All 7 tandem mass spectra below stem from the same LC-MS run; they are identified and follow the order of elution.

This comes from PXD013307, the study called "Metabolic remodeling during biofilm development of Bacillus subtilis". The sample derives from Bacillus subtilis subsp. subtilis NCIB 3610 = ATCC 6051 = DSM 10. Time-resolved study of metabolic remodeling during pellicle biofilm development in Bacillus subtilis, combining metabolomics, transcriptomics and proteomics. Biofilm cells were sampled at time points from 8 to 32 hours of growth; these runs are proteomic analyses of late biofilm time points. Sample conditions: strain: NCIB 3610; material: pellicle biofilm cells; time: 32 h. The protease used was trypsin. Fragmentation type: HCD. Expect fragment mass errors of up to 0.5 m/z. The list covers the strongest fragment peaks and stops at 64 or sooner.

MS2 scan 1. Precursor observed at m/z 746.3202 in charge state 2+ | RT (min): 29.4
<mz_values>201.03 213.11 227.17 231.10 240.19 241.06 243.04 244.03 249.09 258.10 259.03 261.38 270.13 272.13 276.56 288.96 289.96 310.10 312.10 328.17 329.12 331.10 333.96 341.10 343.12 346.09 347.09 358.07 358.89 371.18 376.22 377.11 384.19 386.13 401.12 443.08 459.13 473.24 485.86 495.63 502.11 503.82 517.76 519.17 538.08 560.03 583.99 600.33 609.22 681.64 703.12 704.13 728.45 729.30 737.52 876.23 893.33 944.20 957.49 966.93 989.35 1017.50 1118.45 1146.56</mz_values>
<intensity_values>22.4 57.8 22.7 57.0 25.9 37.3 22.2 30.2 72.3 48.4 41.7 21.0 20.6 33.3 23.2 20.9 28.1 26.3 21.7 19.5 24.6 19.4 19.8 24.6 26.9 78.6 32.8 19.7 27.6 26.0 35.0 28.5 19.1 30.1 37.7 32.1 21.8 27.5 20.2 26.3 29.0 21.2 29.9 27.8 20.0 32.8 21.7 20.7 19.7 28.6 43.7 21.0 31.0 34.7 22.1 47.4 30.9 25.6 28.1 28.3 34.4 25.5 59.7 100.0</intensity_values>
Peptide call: EEC[Carbamidomethyl]EQITEYYK
Reliability: 0.99
Calculated monoisotopic mass: 1490.6235 Da
Precursor error: +1.6 ppm
Share of listed intensity explained: 14%
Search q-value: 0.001
Taxon: Bacillus subtilis
Fragment ions: 231.10 -> a2+, 241.06 -> b2-H2O+, 310.10 -> y2+, 401.12 -> b3-H2O+, 473.24 -> y3+, 703.12 -> y5+, 704.13 -> y5+ iso1, 737.52 -> precursor-H2O++

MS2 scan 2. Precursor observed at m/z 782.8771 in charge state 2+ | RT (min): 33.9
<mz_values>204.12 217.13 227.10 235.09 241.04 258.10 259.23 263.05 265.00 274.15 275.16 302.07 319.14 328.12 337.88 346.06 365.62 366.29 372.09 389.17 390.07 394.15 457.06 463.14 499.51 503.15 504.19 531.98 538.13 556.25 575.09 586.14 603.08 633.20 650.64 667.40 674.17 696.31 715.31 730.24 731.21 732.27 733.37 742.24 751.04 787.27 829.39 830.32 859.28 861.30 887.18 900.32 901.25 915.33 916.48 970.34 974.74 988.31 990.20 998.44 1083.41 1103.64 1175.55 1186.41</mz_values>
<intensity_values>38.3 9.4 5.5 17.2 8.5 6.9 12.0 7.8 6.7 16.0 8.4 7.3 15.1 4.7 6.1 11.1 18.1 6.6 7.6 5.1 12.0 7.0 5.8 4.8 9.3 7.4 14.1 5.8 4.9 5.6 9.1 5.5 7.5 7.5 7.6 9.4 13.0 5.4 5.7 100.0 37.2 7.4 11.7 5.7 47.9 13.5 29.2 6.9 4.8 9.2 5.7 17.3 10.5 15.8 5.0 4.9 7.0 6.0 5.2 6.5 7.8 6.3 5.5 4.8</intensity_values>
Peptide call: REC[Carbamidomethyl]EVLQM[Oxidation]LADGK
Reliability: 0.99
Calculated monoisotopic mass: 1563.7385 Da
Precursor error: +0.7 ppm
Share of listed intensity explained: 22%
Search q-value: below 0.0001
Taxon: Bacillus subtilis
Fragment ions: 204.12 -> y2+, 258.10 -> a2+, 302.07 -> y3-NH3+, 319.14 -> y3+, 372.09 -> y4-H2O+, 390.07 -> y4+, 503.15 -> y5+, 575.09 -> b4+, 633.20 -> y6-NH3+, 674.17 -> b5+, 787.27 -> b6+, 915.33 -> b7+, 916.48 -> b7+ iso1, 1175.55 -> b9+

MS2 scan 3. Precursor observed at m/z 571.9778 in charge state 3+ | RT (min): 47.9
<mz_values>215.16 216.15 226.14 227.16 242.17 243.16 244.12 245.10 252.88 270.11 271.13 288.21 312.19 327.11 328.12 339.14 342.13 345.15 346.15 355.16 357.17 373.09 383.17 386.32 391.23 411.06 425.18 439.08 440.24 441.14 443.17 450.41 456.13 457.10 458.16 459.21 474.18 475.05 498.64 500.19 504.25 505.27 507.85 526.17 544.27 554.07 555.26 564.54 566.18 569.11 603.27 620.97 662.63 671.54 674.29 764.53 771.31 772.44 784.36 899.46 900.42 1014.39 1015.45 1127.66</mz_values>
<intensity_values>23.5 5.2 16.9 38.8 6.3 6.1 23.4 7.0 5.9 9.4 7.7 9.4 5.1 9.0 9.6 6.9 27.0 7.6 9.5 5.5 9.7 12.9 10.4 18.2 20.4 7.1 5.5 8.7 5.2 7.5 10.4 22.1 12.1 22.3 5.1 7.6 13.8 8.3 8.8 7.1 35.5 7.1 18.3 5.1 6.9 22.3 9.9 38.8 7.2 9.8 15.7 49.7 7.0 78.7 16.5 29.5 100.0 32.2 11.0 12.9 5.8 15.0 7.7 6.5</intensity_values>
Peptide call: DAWTLLDKPAVITDR
Reliability: 0.99
Calculated monoisotopic mass: 1712.9097 Da
Precursor error: +1.1 ppm
Share of listed intensity explained: 59%
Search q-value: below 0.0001
Taxon: Bacillus subtilis
Fragment ions: 345.15 -> a3+, 355.16 -> b3-H2O+, 373.09 -> b3+, 386.32 -> y7++, 391.23 -> y3+, 450.41 -> y8++, 456.13 -> b4-H2O+, 474.18 -> b4+, 504.25 -> y4+, 505.27 -> y4+ iso1, 507.85 -> y9++, 564.54 -> y10++, 569.11 -> b5-H2O+, 603.27 -> y5+, 620.97 -> y11++, 671.54 -> y12++, 674.29 -> y6+, 764.53 -> y13++, 771.31 -> y7+, 772.44 -> y7+ iso1, 899.46 -> y8+, 900.42 -> y8+ iso1, 1014.39 -> y9+, 1015.45 -> y9+ iso1, 1127.66 -> y10+

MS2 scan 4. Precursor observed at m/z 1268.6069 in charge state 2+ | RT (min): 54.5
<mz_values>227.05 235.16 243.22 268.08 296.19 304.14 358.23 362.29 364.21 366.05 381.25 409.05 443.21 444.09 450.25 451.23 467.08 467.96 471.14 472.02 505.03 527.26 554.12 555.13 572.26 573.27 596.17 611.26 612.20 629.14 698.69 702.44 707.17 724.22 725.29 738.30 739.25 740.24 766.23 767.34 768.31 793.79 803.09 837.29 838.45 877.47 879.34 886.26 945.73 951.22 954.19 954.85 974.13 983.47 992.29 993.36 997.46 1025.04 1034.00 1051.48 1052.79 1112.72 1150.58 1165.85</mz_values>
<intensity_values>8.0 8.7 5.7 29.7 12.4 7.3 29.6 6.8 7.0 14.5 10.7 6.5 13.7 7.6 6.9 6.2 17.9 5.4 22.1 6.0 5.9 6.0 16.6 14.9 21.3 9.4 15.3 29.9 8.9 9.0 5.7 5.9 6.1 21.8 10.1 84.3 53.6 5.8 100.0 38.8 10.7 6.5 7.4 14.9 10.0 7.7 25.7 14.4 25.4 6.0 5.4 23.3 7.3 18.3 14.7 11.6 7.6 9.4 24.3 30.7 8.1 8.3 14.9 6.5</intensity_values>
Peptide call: [Gln->pyro-Glu]-QVFLTGHPEYDTNTLLQEYER
Reliability: 0.99
Calculated monoisotopic mass: 2535.1918 Da
Precursor error: +2.9 ppm
Share of listed intensity explained: 51%
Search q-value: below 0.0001
Taxon: Bacillus subtilis
Fragment ions: 304.14 -> y2+, 443.21 -> a4+, 467.08 -> y3+, 467.96 -> y3+ iso1, 471.14 -> b4+, 472.02 -> b4+ iso1, 554.12 -> b5-H2O+, 572.26 -> b5+, 573.27 -> b5+ iso1, 596.17 -> y4+, 611.26 -> b6-H2O+, 629.14 -> b6+, 707.17 -> y5-NH3+, 724.22 -> y5+, 725.29 -> y5+ iso1, 738.30 -> a7+, 766.23 -> b7+, 767.34 -> b7+ iso1, 793.79 -> b14++, 837.29 -> y6+, 838.45 -> y6+ iso1, 992.29 -> b9+, 993.36 -> b9+ iso1, 1051.48 -> y8+

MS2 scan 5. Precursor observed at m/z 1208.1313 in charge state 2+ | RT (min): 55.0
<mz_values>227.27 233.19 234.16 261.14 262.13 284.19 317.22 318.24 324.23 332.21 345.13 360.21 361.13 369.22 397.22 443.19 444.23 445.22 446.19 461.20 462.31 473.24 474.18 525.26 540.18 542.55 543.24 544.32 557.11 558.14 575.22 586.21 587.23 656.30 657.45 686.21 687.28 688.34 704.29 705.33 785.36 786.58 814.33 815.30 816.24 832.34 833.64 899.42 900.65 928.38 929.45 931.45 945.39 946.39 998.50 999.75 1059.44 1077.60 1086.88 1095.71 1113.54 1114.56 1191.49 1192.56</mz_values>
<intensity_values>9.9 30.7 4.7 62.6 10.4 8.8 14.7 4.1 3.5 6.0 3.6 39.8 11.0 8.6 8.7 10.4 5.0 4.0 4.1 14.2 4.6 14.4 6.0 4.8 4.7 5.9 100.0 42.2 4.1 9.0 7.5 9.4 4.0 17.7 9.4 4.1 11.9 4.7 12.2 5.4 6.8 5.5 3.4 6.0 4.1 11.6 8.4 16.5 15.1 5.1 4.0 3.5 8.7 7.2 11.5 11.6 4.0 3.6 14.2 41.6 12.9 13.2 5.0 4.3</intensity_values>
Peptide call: LIPYVTNEQIMDVNELPEGIK
Reliability: 0.99
Calculated monoisotopic mass: 2414.2403 Da
Precursor error: +3.2 ppm
Share of listed intensity explained: 37%
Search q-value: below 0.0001
Taxon: Bacillus subtilis
Fragment ions: 227.27 -> b2+, 317.22 -> y3+, 324.23 -> b3+, 446.19 -> y4+, 525.26 -> y5-H2O+, 543.24 -> y5+, 544.32 -> y5+ iso1, 586.21 -> b5+, 587.23 -> b5+ iso1, 656.30 -> y6+, 657.45 -> y6+ iso1, 687.28 -> b6+, 688.34 -> b6+ iso1, 785.36 -> y7+, 899.42 -> y8+, 998.50 -> y9+, 1113.54 -> y10+

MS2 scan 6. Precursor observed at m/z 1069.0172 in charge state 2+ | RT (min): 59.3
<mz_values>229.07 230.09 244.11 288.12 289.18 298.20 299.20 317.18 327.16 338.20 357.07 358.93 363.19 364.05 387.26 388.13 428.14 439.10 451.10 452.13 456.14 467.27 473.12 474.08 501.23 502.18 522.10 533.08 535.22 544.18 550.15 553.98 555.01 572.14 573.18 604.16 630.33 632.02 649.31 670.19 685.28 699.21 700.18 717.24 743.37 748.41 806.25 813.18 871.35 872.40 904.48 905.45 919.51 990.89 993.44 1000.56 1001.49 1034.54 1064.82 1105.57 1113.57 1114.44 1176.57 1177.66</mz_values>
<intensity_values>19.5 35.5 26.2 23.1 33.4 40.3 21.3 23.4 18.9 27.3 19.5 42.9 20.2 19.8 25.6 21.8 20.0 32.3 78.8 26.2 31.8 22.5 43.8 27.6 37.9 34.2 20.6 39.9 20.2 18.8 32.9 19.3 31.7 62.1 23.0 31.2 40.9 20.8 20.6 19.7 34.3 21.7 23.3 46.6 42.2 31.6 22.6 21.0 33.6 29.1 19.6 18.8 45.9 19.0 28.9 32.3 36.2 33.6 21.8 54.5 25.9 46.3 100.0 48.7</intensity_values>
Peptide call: NAMGASNAMIAADMALAGITSR
Reliability: 0.90
Calculated monoisotopic mass: 2136.0126 Da
Precursor error: +3.4 ppm
Share of listed intensity explained: 26%
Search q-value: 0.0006
Taxon: Bacillus subtilis
Fragment ions: 244.11 -> y2-H2O+, 289.18 -> a3+, 317.18 -> b3+, 357.07 -> b4-NH3+, 363.19 -> y3+, 428.14 -> b5-NH3+, 699.21 -> b8-H2O+, 700.18 -> b8-NH3+, 717.24 -> b8+, 919.51 -> y9+, 1034.54 -> y10+, 1105.57 -> y11+, 1176.57 -> y12+, 1177.66 -> y12+ iso1

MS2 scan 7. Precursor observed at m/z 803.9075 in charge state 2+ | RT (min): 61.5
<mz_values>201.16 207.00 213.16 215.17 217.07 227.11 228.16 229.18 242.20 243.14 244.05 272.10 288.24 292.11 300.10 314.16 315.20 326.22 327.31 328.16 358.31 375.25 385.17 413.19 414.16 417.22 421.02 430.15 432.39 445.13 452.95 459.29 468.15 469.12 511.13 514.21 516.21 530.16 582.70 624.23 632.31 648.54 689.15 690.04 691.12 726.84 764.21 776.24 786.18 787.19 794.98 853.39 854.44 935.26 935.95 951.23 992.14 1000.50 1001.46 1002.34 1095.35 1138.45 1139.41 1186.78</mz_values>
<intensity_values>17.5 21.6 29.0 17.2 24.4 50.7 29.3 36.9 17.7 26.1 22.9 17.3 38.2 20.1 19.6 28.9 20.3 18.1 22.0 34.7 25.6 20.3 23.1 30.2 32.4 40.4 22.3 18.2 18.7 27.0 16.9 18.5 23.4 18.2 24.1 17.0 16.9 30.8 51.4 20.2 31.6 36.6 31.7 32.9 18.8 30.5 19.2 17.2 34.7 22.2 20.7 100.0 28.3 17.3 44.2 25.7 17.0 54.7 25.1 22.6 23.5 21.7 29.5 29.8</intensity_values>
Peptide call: SGM[Oxidation]EWFPLLGLANR
Reliability: 0.90
Calculated monoisotopic mass: 1605.7973 Da
Precursor error: +1.9 ppm
Share of listed intensity explained: 20%
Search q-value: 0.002
Taxon: Bacillus subtilis
Fragment ions: 272.10 -> y2-NH3+, 292.11 -> b3+, 421.02 -> b4+, 530.16 -> y5+, 794.98 -> precursor-H2O++, 853.39 -> y8+, 854.44 -> y8+ iso1, 1000.50 -> y9+, 1001.46 -> y9+ iso1, 1186.78 -> y10+